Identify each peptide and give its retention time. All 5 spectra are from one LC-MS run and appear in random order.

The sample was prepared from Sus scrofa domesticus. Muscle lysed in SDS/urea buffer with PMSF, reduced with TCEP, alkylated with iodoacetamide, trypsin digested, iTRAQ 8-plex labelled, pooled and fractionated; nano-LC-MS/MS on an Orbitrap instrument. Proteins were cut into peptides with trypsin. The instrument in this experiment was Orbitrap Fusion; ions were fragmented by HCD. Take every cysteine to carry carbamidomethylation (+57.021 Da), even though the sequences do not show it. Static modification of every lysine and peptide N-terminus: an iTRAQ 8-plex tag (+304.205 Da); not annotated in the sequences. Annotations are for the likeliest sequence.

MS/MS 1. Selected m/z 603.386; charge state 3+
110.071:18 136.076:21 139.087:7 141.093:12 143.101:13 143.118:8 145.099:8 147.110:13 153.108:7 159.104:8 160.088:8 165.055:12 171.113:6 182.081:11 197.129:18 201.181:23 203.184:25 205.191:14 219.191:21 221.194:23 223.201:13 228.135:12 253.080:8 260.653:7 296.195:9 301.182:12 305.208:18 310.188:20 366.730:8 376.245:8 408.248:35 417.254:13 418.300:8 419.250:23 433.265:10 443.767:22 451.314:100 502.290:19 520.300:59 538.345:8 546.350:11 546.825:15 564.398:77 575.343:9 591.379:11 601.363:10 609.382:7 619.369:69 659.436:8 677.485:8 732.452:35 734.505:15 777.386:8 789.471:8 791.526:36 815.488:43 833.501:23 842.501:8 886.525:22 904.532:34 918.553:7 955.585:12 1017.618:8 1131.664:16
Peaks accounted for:
451.314	y1 +K
564.398	y2 +L
677.485	y3 +I
734.505	y4 +G
791.526	y5 +G
419.250	b1 +N
520.300	b2 +T
619.369	b3 +V
732.452	b4 +L
833.501	b5 +T
904.532	b6 +A
1017.618	b7 +L
1131.664	b9 +GG
502.290	b2-H2O
601.363	b3-H2O
815.488	b5-H2O
886.525	b6-H2O
591.379	a3
143.118	int(LG-CO)
171.113	int(LG)
228.135	int(LGG)
Putative peptide: NTVLTALGGILK - confident, 99%
Elution time: 64.6 minutes

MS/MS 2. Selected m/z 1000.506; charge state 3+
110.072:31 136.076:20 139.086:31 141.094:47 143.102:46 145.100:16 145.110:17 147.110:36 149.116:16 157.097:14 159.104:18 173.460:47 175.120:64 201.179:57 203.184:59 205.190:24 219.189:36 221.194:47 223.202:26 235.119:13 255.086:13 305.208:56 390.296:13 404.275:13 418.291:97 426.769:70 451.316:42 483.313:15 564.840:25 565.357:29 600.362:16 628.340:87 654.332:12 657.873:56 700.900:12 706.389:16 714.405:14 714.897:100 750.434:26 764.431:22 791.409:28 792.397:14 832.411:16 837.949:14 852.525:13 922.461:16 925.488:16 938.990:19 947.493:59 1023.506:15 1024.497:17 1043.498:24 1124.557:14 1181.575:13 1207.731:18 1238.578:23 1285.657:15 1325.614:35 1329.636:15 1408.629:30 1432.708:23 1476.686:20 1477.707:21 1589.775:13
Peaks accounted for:
175.120	y1 +R
628.340	y6
791.409	y7 +Y
922.461	y8 +M
1023.506	y9 +T
1124.557	y10 +T
1181.575	y11 +G
1238.578	y12 +G
1325.614	y13 +S
852.525	b2 +KD
426.769	b2²⁺
483.313	b3²⁺ +L
564.840	b4²⁺ +Y
600.362	b5²⁺ +A
657.873	b6²⁺ +N(deam)
714.897	b7²⁺ +N
764.431	b8²⁺ +V
837.949	b9²⁺ +M(ox)
706.389	b7-NH3²⁺
136.076	Imm-Y
Putative peptide: KDLYAN(deam)NVM(ox)SGGTTMYPGIADR - fairly confident, 95%
Elution time: 48.2 minutes

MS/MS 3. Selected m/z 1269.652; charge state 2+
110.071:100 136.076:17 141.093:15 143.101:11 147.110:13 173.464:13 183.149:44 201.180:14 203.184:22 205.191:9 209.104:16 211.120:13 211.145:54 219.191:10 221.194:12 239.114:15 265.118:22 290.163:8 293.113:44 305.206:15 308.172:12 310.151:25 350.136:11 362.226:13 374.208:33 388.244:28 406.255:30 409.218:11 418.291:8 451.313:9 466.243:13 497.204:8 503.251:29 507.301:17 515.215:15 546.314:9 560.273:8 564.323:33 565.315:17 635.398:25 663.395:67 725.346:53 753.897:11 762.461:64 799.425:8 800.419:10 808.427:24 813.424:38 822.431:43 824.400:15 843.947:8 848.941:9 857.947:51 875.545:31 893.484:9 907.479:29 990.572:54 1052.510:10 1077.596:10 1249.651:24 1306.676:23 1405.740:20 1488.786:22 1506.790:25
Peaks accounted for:
515.215	y4
725.346	y6 +PI
406.255	b1 +T
507.301	b2 +T
564.323	b3 +G
663.395	b4 +V
762.461	b5 +V
875.545	b6 +L
990.572	b7 +D
1077.596	b8 +S
1249.651	b10 +GD
1306.676	b11 +G
1405.740	b12 +V
1506.790	b13 +T
822.431	b14²⁺ +H
857.947	b15²⁺ +A
907.479	b16²⁺ +V
497.204	y4-H2O
546.314	b3-H2O
1488.786	b13-H2O
813.424	b14-H2O²⁺
848.941	b15-H2O²⁺
635.398	a4
183.149	int(PI-CO)
209.104	int(HA)
211.145	int(PI)
239.114	int(TH)
265.118	int(YE-CO)
293.113	int(YE)
308.172	int(HAV)
310.151	int(THA)
374.208	int(PIY)
409.218	int(VTHA)
503.251	int(PIYE)
560.273	int(PIYEG)
110.071	Imm-H
136.076	Imm-Y
Putative peptide: TTGVVLDSGDGVTHAVPIYEGF - confident, 99%
Elution time: 63.6 minutes

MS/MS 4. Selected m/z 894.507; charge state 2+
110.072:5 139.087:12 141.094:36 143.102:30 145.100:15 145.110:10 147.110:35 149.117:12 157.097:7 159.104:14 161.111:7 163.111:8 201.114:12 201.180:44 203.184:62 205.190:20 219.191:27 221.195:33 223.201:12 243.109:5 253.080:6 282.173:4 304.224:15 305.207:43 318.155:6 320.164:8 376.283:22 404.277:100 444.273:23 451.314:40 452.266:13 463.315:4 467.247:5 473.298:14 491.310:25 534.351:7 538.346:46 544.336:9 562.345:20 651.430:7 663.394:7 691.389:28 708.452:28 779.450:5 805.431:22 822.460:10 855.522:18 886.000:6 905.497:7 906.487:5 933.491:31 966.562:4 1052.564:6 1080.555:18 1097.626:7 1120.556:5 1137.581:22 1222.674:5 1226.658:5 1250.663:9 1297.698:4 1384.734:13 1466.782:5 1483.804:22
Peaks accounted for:
451.314	y1 +K
538.346	y2 +S
651.430	y3 +I
708.452	y4 +G
855.522	y5 +F
1097.626	y7 +NQ
1226.658	y8 +E
1297.698	y9 +A
1384.734	y10 +S
404.277	b1 +V
491.310	b2 +S
562.345	b3 +A
691.389	b4 +E
805.431	b5 +N
933.491	b6 +Q
1080.555	b7 +F
1137.581	b8 +G
1250.663	b9 +I
966.562	y6-NH3
473.298	b2-H2O
544.336	b3-H2O
1120.556	b8-NH3
376.283	a1
463.315	a2
534.351	a3
663.394	a4
905.497	a6
1052.564	a7
886.000	precursor-NH3²⁺
243.109	int(NQ)
Putative peptide: VSAENQFGISK - confident, 99%
Elution time: 43.6 minutes

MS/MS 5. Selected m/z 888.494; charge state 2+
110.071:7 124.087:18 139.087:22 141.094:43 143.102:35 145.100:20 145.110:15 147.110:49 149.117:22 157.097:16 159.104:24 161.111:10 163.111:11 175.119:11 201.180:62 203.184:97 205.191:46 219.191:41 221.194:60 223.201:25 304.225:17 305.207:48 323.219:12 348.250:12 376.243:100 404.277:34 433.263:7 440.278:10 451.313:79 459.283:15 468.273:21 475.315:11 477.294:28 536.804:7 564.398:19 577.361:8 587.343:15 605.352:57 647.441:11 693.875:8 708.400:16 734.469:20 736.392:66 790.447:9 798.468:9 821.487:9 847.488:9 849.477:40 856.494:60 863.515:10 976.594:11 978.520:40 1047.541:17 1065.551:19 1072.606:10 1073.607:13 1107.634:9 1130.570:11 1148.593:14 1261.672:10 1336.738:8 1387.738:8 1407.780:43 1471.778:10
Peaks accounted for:
451.313	y1 +K
564.398	y2 +I
798.468	y4 +SM(ox)
376.243	b1 +A
477.294	b2 +T
605.352	b3 +Q
736.392	b4 +M
849.477	b5 +L
978.520	b6 +E
1065.551	b7 +S
734.469	y4-CH4SO
976.594	y6-CH4SO
1107.634	y7-CH4SO
1336.738	y9-CH4SO
459.283	b2-H2O
587.343	b3-H2O
1047.541	b7-H2O
1261.672	b9-CH4SO
348.250	a1
577.361	a3
708.400	a4
856.494	precursor-CH4SO²⁺
Putative peptide: ATQMLESM(ox)IK - confident, 99%
Elution time: 48.3 minutes